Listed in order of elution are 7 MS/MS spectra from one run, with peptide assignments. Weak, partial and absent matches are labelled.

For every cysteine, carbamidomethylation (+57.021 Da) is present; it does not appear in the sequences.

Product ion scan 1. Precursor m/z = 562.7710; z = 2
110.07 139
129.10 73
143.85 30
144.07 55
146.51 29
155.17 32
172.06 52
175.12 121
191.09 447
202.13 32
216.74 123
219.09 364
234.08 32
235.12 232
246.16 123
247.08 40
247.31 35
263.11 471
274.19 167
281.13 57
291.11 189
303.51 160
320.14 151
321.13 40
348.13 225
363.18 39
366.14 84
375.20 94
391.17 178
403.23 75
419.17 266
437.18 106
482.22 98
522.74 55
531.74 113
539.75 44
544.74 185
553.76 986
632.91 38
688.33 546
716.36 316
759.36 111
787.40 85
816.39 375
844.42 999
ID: not identified

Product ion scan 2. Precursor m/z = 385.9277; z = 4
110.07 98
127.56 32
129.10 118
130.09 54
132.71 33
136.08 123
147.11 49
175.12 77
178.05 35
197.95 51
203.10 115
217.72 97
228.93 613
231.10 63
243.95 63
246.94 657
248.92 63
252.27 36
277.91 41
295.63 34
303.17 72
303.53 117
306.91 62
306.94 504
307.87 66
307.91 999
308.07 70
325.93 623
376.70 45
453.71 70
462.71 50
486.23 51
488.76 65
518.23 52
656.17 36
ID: unknown

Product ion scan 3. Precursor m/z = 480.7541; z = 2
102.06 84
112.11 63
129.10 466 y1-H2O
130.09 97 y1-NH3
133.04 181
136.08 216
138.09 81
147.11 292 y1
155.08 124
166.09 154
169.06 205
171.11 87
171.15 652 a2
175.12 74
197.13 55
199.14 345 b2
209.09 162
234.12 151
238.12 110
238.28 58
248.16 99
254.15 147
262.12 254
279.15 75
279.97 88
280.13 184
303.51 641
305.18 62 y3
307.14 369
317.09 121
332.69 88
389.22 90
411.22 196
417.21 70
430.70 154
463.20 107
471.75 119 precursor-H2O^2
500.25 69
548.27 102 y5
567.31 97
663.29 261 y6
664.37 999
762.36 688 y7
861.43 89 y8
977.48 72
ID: VVVDQDSAK
Reliability: 95%
Also possible: nothing close
Theoretical neutral mass: 959.4924 Da; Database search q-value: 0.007; Protein match: Iron-sulfur cluster assembly accessory protein (KB449_04860, A0ABT6TBS1)

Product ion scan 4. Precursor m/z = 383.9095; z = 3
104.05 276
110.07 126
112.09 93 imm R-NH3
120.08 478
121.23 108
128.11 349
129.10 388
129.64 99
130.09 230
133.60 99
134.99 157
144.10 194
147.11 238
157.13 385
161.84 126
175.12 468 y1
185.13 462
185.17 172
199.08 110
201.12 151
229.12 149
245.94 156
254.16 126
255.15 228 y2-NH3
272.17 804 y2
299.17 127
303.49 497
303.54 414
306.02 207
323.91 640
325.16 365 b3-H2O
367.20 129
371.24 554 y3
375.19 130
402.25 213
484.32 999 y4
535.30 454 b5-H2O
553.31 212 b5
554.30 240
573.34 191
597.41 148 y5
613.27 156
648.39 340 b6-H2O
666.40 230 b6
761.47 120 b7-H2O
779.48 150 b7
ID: EGRPLLLVPR
Reliability: 95%
Also possible: nothing close
Theoretical neutral mass: 1148.7030 Da; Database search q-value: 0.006

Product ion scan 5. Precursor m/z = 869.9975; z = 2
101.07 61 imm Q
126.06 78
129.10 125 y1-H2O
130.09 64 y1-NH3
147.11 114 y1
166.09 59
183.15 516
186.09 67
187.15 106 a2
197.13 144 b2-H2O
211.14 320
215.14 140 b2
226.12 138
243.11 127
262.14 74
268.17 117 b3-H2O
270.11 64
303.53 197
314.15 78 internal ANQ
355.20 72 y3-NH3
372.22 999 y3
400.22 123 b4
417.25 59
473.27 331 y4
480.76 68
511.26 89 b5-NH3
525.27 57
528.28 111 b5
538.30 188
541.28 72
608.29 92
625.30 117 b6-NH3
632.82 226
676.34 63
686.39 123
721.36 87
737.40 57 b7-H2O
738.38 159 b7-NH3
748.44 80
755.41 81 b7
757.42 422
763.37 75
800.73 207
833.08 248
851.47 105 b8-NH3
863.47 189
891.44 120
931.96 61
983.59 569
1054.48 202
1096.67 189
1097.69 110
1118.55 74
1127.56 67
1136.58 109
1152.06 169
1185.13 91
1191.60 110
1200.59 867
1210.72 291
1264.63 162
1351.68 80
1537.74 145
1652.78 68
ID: LTANQNLIIADVTPQK
Reliability: 90%
Also possible: nothing close
Theoretical neutral mass: 1737.9625 Da; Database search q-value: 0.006; Protein match: Sulfite reductase [NADPH] hemoprotein beta-component (cysI, A0ABT6THZ5)

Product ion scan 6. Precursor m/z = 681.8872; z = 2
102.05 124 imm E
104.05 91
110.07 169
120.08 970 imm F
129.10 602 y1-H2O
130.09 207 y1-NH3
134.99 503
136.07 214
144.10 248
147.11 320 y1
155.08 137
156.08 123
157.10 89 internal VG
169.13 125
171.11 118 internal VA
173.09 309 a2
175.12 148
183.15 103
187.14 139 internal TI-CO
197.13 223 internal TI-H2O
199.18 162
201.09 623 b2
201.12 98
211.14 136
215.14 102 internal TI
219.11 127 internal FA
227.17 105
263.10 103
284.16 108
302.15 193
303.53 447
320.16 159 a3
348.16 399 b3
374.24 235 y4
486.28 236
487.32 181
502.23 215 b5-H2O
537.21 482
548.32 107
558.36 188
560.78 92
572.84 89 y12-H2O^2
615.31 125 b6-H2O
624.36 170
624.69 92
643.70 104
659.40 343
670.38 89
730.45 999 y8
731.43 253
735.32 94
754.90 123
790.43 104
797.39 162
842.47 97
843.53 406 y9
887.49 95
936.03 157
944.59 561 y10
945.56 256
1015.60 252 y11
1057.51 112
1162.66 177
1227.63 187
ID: AEFATIVASVGGLK
Reliability: 95%
Also possible: nothing close
Theoretical neutral mass: 1361.7555 Da; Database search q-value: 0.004; Protein match: S-layer homology domain-containing protein (KB449_35485, A0ABT6TTV6)

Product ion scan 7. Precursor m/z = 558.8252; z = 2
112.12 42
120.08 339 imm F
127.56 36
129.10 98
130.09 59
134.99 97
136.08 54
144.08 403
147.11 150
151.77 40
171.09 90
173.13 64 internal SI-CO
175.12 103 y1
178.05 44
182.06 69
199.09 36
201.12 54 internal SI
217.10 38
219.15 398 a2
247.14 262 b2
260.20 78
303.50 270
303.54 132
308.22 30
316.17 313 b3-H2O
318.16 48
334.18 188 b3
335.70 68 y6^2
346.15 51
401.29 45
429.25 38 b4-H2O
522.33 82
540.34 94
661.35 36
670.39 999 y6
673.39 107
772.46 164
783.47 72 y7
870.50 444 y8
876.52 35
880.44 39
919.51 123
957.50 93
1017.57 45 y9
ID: VFSIPGDLLR
Reliability: 98%
Also possible: nothing close
Theoretical neutral mass: 1115.6339 Da; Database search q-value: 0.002; Protein match: Beta sliding clamp (dnaN, A0ABT6TRW8)

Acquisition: Sample source (organism): Cohnella sp. Sample details: strain: 56 VKM B-36720; genome: JAZDQE000000000; material: culture supernatant (secretome); extract: in-gel tryptic digest. The enzyme used for digestion was trypsin. Instrument: Q Exactive HF, HCD.